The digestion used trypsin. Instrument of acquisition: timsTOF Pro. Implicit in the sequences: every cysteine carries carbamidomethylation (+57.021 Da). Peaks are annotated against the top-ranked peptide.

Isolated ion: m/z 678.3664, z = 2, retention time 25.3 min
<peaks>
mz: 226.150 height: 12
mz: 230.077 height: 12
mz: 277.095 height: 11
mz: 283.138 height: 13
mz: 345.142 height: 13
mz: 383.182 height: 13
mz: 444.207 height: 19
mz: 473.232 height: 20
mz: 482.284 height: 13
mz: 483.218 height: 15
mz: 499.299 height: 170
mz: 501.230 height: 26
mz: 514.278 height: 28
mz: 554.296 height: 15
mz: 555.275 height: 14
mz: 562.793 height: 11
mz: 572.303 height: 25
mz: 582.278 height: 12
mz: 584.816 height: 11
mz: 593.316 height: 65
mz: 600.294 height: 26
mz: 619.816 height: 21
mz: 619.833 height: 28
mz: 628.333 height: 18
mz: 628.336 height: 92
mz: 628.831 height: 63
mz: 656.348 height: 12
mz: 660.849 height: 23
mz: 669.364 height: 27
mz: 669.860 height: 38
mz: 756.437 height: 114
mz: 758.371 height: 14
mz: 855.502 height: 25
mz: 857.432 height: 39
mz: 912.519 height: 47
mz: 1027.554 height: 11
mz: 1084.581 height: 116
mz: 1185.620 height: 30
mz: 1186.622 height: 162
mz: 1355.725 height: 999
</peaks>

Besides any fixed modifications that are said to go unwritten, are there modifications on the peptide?
No.

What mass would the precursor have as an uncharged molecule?
Evaluating 2 × (m/z − 1.00728) gives 1354.718 Da.

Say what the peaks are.
499.30  y4
628.34  y5
756.44  y6
855.50  y7
912.52  y8
1027.55  y9
514.28  y9 2+
1084.58  y10
1185.62  y11
593.32  y11 2+
628.83  y12 2+
444.21  b5
501.23  b6
600.29  b7
857.43  b9
619.83  y12-H2O 2+
483.22  b6-H2O
582.28  b7-H2O
473.23  a6
572.30  a7
669.36  parent-H2O 2+
669.86  parent-NH3 2+
1355.73  parent
230.08  internal GDG

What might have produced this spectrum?
#1 VATGDGVKEPLNR	very strong